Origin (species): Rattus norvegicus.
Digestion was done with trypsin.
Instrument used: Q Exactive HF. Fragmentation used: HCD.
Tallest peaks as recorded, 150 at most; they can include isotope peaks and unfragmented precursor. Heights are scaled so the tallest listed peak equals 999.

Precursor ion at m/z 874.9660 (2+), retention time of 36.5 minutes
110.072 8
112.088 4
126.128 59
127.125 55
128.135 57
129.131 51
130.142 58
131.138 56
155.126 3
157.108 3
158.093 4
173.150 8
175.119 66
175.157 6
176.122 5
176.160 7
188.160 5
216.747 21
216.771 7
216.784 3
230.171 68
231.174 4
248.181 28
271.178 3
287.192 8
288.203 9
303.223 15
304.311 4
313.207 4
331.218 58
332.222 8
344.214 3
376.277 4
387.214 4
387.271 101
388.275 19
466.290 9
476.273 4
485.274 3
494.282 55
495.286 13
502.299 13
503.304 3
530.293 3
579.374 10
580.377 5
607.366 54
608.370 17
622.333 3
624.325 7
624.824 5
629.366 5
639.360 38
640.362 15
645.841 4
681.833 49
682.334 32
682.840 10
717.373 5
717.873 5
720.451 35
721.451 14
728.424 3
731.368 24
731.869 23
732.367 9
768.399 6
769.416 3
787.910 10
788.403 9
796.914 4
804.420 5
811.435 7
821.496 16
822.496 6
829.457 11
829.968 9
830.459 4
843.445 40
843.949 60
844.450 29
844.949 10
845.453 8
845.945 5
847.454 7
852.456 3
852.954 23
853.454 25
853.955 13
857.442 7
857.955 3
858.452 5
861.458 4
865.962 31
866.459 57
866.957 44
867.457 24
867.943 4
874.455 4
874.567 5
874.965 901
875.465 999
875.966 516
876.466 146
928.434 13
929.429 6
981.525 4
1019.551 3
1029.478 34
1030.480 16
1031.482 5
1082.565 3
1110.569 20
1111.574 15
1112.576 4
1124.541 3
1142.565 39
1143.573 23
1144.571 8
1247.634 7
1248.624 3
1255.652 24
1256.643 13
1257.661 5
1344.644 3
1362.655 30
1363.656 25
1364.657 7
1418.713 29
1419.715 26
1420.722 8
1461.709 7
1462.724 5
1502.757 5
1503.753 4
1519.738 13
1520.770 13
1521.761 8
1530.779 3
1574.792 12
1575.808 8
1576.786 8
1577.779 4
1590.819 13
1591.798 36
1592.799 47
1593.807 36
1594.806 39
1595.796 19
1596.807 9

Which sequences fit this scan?
(+229.16)-TYILTC(+57.02)EHDVLR [confident]

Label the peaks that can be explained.
110.072	imm(H)
112.088	imm(R-NH3)
126.128	tag reporter
127.125	tag reporter
128.135	tag reporter
129.131	tag reporter
130.142	tag reporter
131.138	tag reporter
157.108	y1-H2O
158.093	y1-NH3
175.119	y1
176.122	y1+i
230.171	whole tag
231.174	whole tag+i
271.178	y2-NH3
288.203	y2
303.223	a1
331.218	b1
332.222	b1+i
387.271	y3
388.275	y3+i
466.290	a2
476.273	b2-H2O
485.274	y4-NH3
494.282	b2
495.286	b2+i
502.299	y4
503.304	y4+i
579.374	a3
580.377	a3+i
607.366	b3
608.370	b3+i
622.333	y5-NH3
624.325	b8(2+)
624.824	b8(2+)+i
639.360	y5
640.362	y5+i
681.833	b9(2+)
682.334	b9(2+)+i
682.840	b9(2+)+2i
720.451	b4
721.451	b4+i
731.368	b10(2+)
731.869	b10(2+)+i
732.367	b10(2+)+2i
768.399	y6
787.910	b11(2+)
821.496	b5
822.496	b5+i
865.962	prec-H2O(2+)
866.459	prec-NH3(2+)
866.957	prec-NH3(2+)+i
867.457	prec-NH3(2+)+2i
874.965	prec(2+)
875.465	prec(2+)+i
875.966	prec(2+)+2i
876.466	prec(2+)+3i
928.434	y7
929.429	y7+i
981.525	b6
1029.478	y8
1030.480	y8+i
1031.482	y8+2i
1110.569	b7
1111.574	b7+i
1112.576	b7+2i
1124.541	y9-H2O
1142.565	y9
1143.573	y9+i
1144.571	y9+2i
1247.634	b8
1255.652	y10
1344.644	b9-H2O
1362.655	b9
1363.656	b9+i
1364.657	b9+2i
1418.713	y11
1419.715	y11+i
1420.722	y11+2i

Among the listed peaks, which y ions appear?
y1, y2, y3, y4, y5, y6, y7, y8, y9, y10 and y11.

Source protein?
Neutral cholesterol ester hydrolase 1 (Nceh1, B2GV54), residues 340 to 351 (not unique: other genes encoding it, 3).